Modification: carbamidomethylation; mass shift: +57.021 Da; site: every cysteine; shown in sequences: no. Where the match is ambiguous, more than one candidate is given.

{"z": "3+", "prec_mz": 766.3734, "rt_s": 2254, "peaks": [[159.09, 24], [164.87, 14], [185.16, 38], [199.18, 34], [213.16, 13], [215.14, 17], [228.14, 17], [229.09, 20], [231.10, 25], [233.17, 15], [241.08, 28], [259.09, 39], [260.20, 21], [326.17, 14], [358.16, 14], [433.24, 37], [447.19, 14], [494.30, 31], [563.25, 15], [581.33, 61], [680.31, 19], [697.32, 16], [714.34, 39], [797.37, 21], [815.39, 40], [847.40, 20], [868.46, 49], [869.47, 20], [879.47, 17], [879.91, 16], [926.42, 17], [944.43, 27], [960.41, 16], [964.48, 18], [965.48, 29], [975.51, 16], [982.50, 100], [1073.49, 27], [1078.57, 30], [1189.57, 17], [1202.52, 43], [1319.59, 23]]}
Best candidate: NNDKEITEEELNTWSSFLK, probability 99%
Elemental formula: C100H153N25O37
Explained intensity: 64%
Backbone bonds with an ion: 10 of 18
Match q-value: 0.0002
Neutral mass: 2296.098 Da
Order not shown by the fragments: D3-I6, T13-W14, S16-F17, L18-K19
Labelled peaks: 159.09 immonium W | 215.14 int IT | 228.14 int LN | 229.09 b2 | 231.10 int TE | 241.08 int EE-H2O | 259.09 int EE | 260.20 y2 | 494.30 y4 | 581.33 y5 | 697.32 b6-NH3 | 714.34 b6 | 797.37 b7-H2O | 815.39 b7 | 868.46 y7 | 926.42 b8-H2O | 944.43 b8 | 964.48 y8-H2O | 965.48 y8-NH3 | 982.50 y8 | 1078.57 y9-NH3 | 1202.52 b10

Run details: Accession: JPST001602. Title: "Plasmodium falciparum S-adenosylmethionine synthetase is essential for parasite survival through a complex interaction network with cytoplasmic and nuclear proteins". Sample conditions: organism: Plasmodium falciparum; strain: NF54; extract: streptavidin pull-down of biotinylated proteins; method: nanoLC-MS/MS Orbitrap Exploris 480 DDA positive mode. For digestion, trypsin was used. Ion dissociation was performed by HCD.